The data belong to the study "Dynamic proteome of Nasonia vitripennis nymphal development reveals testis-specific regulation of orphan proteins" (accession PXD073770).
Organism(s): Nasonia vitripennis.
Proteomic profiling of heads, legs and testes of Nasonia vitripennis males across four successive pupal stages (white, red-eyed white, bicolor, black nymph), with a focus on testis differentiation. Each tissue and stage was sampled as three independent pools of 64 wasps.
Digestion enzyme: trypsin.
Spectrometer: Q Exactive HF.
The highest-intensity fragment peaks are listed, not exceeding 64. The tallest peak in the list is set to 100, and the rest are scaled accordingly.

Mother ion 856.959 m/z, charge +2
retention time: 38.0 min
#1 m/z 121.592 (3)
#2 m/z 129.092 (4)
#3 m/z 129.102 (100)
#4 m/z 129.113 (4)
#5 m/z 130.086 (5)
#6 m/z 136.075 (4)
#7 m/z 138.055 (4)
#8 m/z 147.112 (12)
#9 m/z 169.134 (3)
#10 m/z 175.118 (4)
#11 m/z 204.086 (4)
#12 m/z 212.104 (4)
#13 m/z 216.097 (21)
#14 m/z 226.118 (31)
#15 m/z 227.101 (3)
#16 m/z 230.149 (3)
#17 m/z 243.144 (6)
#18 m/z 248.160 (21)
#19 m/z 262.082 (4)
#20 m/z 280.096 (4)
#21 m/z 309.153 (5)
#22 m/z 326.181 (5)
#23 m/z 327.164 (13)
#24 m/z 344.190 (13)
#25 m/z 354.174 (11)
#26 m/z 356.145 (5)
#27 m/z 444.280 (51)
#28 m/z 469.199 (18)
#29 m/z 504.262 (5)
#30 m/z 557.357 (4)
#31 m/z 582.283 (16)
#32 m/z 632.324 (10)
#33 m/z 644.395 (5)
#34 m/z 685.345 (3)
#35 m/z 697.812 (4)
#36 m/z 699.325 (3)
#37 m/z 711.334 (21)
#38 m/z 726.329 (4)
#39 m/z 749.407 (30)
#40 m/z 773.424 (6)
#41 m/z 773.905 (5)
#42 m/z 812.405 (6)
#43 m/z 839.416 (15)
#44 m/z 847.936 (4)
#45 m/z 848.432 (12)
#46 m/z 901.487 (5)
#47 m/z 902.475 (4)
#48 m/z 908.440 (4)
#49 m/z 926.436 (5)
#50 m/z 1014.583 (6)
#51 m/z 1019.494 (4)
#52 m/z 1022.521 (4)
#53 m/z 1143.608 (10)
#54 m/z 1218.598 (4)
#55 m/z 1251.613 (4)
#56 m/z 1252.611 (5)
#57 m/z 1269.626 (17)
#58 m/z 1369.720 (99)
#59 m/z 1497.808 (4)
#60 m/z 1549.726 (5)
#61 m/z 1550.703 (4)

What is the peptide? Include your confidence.
TNKPEEIQESLPVTK [very high]

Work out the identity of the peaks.
147.112	y1
248.160	y2
444.280	y4
557.357	y5
644.395	y6
773.424	y7
901.487	y8
1014.583	y9
1143.608	y10
1369.720	y12
1497.808	y13
749.407	y13 2+
216.097	b2
344.190	b3
699.325	b6
812.405	b7
1269.626	b11
129.102	y1-H2O
130.086	y1-NH3
230.149	y2-H2O
326.181	b3-H2O
327.164	b3-NH3
1251.613	b11-H2O
1252.611	b11-NH3
847.936	precursor-H2O 2+
848.432	precursor-NH3 2+
227.101	internal PE
243.144	internal NK
356.145	internal PEE
726.329	internal PEEIQE